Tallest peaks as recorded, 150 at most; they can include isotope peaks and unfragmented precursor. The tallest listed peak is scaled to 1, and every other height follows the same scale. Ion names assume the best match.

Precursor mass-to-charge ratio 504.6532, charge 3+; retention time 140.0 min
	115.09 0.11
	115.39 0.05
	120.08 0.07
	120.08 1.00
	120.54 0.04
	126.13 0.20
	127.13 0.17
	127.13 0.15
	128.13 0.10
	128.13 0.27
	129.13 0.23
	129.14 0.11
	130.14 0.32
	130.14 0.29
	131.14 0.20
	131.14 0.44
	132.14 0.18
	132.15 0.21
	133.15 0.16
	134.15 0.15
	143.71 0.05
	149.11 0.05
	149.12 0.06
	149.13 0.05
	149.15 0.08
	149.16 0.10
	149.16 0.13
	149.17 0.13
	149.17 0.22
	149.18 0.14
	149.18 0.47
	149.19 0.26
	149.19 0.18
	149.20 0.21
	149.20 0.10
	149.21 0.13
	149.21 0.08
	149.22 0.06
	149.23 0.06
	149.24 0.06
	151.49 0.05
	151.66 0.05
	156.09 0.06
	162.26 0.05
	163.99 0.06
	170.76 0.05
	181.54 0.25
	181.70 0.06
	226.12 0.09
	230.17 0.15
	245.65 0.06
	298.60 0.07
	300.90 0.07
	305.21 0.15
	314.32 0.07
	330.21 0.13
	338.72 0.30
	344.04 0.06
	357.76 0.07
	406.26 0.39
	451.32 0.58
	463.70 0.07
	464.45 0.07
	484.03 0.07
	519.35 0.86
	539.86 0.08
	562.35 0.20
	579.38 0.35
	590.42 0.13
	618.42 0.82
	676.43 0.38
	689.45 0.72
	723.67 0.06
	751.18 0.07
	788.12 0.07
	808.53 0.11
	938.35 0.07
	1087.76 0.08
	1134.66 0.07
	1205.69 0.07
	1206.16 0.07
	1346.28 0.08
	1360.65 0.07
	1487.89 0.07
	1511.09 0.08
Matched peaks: y1 +K[TMTpro] at 451.32, y2 +Q at 579.38, y3 +P at 676.43, y3++ at 338.72, b1 +[TMTpro]-T at 406.26, b2 +L at 519.35, b3 +V at 618.42, b4 +A at 689.45, y2-NH3 at 562.35, y3-NH3++ at 330.21, a3 at 590.42, int(PQ) at 226.12, imm(F) at 120.08, whole tag at 305.21, reporter ion at 126.13, reporter ion at 127.13, reporter ion at 127.13, reporter ion at 128.13, reporter ion at 128.13, reporter ion at 129.13, reporter ion at 129.14, reporter ion at 130.14, reporter ion at 130.14, reporter ion at 131.14, reporter ion at 131.14, reporter ion at 132.14, reporter ion at 132.15, reporter ion at 133.15, reporter ion at 134.15
Match: [TMTpro]-TLVAFPQK[TMTpro], very strong
Molecular formula: C59[13C]14H120N12[15N]4O17; Theoretical neutral mass: 1510.9368 Da; Explained intensity: 63%; Cleavages seen: 7 of 7; Protein match: NADH dehydrogenase (Ubiquinone) flavoprotein 3 (Ndufv3, Q91WP8); Residues: 120-127; Species: Mus musculus; Order taken from the database: none

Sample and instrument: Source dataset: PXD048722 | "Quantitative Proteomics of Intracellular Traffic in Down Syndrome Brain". Sample species: Mus musculus. Recorded for this sample: strain: Ts65Dn x B6C3F1 offspring; material: cerebral cortex synaptic fraction; extract: Triton-insoluble synaptic fraction. Protease: trypsin. Acquisition was done on Orbitrap Fusion.